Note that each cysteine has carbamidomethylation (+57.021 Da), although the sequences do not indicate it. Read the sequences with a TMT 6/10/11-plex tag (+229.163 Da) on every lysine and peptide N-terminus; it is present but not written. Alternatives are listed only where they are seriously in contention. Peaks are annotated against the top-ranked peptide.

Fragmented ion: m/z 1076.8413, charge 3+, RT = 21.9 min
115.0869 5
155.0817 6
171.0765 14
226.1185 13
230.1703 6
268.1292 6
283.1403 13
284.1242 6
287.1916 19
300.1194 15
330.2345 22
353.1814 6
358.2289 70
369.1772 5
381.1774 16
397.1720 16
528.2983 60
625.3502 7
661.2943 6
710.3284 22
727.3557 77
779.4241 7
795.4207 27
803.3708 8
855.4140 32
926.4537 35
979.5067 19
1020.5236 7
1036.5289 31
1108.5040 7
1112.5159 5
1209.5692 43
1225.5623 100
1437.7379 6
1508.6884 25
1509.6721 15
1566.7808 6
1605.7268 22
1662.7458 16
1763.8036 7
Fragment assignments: 727.3557 is y7 | 855.4140 is y9 | 926.4537 is y10 | 1112.5159 is y12 | 1225.5623 is y13 | 1508.6884 is y16 | 1605.7268 is y17 | 803.3708 is y17^2 | 1662.7458 is y18 | 1763.8036 is y19 | 287.1916 is b1 | 358.2289 is b2 | 528.2983 is b4 | 625.3502 is b5 | 795.4207 is b7 | 979.5067 is b9 | 1036.5289 is b10 | 1566.7808 is b15 | 710.3284 is y7-NH3 | 330.2345 is a2 | 155.0817 is internal GP | 171.0765 is internal P(ox)G | 226.1185 is internal PQ | 268.1292 is internal P(ox)GP | 283.1403 is internal GPQ | 284.1242 is internal PGE | 300.1194 is internal GEP(ox) | 353.1814 is internal TGPP | 381.1774 is internal P(ox)GPP(ox) | 397.1720 is internal PGEP(ox) | 230.1703 is whole tag
Possible identities:
1) GAP(ox)GPP(ox)GPSGPQGFTGPPGEP(ox)GEAGAPGPM(ox)GPR [tentative]
2) GAP(ox)GPPGP(ox)SGPQGFTGPPGEP(ox)GEAGAP(ox)GPMGPR [doubtful]

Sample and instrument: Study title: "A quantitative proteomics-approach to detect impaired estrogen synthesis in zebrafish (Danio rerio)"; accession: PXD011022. The analysed material came from Danio rerio. The sample: material: testis; time: 21 days exposure. Protease: trypsin. Data were collected on Q Exactive.